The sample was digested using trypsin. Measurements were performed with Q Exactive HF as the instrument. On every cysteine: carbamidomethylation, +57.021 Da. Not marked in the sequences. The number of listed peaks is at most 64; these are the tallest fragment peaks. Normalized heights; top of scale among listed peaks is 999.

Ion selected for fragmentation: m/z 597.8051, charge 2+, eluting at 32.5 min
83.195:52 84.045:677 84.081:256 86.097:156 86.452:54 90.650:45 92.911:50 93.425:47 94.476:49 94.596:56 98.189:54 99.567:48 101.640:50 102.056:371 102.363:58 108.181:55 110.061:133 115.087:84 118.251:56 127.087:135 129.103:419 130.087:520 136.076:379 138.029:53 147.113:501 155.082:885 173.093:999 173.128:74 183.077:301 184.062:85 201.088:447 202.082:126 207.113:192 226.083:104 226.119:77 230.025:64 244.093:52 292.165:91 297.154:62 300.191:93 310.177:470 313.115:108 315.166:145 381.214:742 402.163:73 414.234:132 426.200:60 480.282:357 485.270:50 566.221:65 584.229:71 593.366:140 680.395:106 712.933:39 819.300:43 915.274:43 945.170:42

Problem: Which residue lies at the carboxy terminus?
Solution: Lysine, written K.

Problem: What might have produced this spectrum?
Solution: EAAENSLVAYK
P(correct): 99%
Runners-up: n/a

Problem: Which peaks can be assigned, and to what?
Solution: imm. E-H2O (84.045), imm. K-NH3 (84.081), imm. L/I (86.097), a1 (102.056), y1-H2O (129.103), y1-NH3 (130.087), imm. Y (136.076), y1 (147.113), a2 (173.093), b2-H2O (183.077), b2 (201.088), internal-NS (202.082), internal-EN-H2O (226.083), internal-EN (244.093), y2-H2O (292.165), internal-NSL-H2O (297.154), internal-SLV (300.191), y2 (310.177), internal-NSL (315.166), y3 (381.214), internal-AENS (402.163), internal-NSLV (414.234), y4 (480.282), b6-H2O (584.229), y5 (593.366), y6 (680.395)

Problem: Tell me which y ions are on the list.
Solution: y1, y2, y3, y4, y5 and y6.